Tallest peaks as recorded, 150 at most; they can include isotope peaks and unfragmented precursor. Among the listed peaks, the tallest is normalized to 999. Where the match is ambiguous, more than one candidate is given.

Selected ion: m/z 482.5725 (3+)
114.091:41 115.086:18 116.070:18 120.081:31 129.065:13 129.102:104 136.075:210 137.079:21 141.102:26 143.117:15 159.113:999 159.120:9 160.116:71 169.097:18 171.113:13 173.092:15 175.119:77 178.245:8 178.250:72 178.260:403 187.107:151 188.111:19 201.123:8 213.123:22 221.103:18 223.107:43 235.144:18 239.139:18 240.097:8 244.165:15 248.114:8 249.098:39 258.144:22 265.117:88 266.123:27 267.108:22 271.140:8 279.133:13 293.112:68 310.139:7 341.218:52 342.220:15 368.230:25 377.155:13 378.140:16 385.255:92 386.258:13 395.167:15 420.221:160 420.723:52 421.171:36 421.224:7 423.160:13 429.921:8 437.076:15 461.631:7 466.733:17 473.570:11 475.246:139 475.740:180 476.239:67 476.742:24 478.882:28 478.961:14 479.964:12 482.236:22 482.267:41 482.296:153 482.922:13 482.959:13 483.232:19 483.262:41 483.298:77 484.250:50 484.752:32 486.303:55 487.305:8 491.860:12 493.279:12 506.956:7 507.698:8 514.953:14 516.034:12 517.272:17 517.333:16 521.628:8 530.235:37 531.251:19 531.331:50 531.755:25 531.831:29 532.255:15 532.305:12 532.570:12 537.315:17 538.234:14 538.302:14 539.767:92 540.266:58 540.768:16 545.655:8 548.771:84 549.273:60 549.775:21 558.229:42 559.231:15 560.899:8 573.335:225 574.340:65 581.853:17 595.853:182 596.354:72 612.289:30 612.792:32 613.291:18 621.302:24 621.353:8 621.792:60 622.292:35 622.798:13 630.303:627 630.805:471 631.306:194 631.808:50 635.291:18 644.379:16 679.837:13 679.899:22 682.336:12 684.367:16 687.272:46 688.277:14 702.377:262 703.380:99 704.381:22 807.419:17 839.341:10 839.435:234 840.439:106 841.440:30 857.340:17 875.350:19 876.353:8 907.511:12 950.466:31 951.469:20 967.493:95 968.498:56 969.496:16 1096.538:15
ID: SVYEQHESTPLR (prob. 0.99)
Elemental formula: C62H96N18O22; Precursor error: +0.7 ppm; Share of listed intensity explained: 70%; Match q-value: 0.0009; Source protein: Fibronectin (FN1, P02751); Protein's organism: Homo sapiens
Assignments: y1+ at 175.119, y3+ at 385.255, y4+ at 486.303, y5+ at 573.335, y6+ at 702.377, y7+ at 839.435, y7++ at 420.221, y8+ at 967.493, y8++ at 484.250, y9+ at 1096.538, y9++ at 548.771, y10++ at 630.303, y11++ at 679.837, b2+ at 187.107, y3-NH3+ at 368.230, y4-NH3++ at 235.144, y6-H2O+ at 684.367, y8-NH3+ at 950.466, y8-H2O++ at 475.246, y8-NH3++ at 475.740, y9-H2O++ at 539.767, y10-H2O++ at 621.302, y10-NH3++ at 621.792, b2-H2O+ at 169.097, a2+ at 159.113, int HE-H2O at 249.098, int YE-CO at 265.117, int QH at 266.123, int HE at 267.108, int YE at 293.112, int EQH-H2O at 377.155, int EQH at 395.167, int YEQ at 421.171, int YEQH at 558.229, imm(Y) at 136.075, imm(Y) isotope at 137.079, a2+ isotope at 160.116, b2+ isotope at 188.111, y3+ isotope at 386.258, y7++ isotope at 420.723, y7++ 2nd isotope at 421.224, y8-NH3++ isotope at 476.239, y8-NH3++ 2nd isotope at 476.742, y8++ isotope at 484.752, y4+ isotope at 487.305, y9-H2O++ isotope at 540.266, y9-H2O++ 2nd isotope at 540.768, y9++ isotope at 549.273, y9++ 2nd isotope at 549.775, int YEQH isotope at 559.231, y5+ isotope at 574.340, y10-NH3++ isotope at 622.292, y10-NH3++ 2nd isotope at 622.798, y10++ isotope at 630.805, y10++ 2nd isotope at 631.306, y10++ 3rd isotope at 631.808, y6+ isotope at 703.380, y6+ 2nd isotope at 704.381, y7+ isotope at 840.439, y7+ 2nd isotope at 841.440, y8-NH3+ isotope at 951.469, y8+ isotope at 968.498, y8+ 2nd isotope at 969.496

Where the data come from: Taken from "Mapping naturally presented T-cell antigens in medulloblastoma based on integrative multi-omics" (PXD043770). In terms of species, the sample is from Homo sapiens. Conditions of this sample: material: brain tumor tissue; clinical group: medulloblastoma; extract: HLA class II immunoprecipitation (Tü39 and L243). Keep in mind that nobody digested this sample with a protease before measuring it. The measurements used Orbitrap Fusion Lumos as the mass spectrometer and HCD for fragmentation.